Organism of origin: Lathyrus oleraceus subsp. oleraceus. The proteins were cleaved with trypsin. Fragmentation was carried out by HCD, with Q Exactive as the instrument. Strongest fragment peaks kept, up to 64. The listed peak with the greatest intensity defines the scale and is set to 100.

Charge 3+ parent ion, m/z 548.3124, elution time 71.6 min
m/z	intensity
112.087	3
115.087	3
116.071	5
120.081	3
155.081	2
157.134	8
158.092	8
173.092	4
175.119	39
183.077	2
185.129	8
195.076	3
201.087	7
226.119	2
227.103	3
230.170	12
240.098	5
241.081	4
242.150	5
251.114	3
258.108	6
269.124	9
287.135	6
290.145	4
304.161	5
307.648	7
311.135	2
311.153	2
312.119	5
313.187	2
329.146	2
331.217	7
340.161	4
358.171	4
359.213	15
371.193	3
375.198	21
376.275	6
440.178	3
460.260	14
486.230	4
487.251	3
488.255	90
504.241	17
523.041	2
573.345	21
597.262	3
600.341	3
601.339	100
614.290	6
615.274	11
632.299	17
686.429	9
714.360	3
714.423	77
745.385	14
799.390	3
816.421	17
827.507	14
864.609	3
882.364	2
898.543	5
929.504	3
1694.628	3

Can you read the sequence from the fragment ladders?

The precursor ion (m/z 548.3124, charge 3+) has a neutral mass of 1641.915 Da.

Here is the y series, read from the C-terminus and starting from water plus a proton (19.018):
y1 175.119: +156.101 = R
y2 304.161: +129.042 = E
y3 375.198: +71.037 = A
y4 504.241: +129.043 = E
y5 632.299: +128.058 = Q
y6 745.385: +113.086 = L/I
y7 816.421: +71.036 = A
y8 929.504: +113.083 = L/I
Last y ion to whole peptide (MH+): 713.42 = unidentified residues

b ions: N-terminus first, starting mass one proton (1.007):
b1 359.213: +358.206 = E with the terminal +229.16
b2 488.255: +129.042 = E
b3 601.339: +113.084 = L/I
b4 714.423: +113.084 = L/I
b5 827.507: +113.084 = L/I
b6 898.543: +71.036 = A

Peptide matched to the spectrum: (tmt)-EELLIALQEAER, computed mass 1641.914 Da. Caveat: nothing in these steps tells L from I.

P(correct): 0.99
Peaks accounted for:
* 601.34 = b3
* 488.26 = b2
* 714.42 = b4
* 175.12 = y1
* 573.35 = a3
* 375.20 = y3
* 632.30 = y5
* 504.24 = y4
* 816.42 = y7
* 359.21 = b1
* 827.51 = b5
* 460.26 = a2
* 745.39 = y6
* 230.17 = cleaved tag
* 615.27 = y5-NH3
* 686.43 = a4
* 158.09 = y1-NH3
* 157.13 = int(IA-CO)
* 185.13 = int(IA)
* 331.22 = a1
* 201.09 = int(EA)
* 307.65 = y5-H2O^2
* 287.14 = y2-NH3
* 614.29 = y5-H2O
* 258.11 = int(QE)
* 240.10 = int(QE-H2O)
* 304.16 = y2
* 898.54 = b6
* 242.15 = int(LQ)
* 358.17 = y3-NH3
* 486.23 = y4-H2O
* 173.09 = int(EA-CO)
* 112.09 = Imm-R-NH3
* 929.50 = y8
* 371.19 = int(LQE)
* 799.39 = y7-NH3
* 329.15 = int(QEA)
* 313.19 = int(ALQ)
* 183.08 = int(EA-H2O)
* 311.14 = int(QEA-H2O)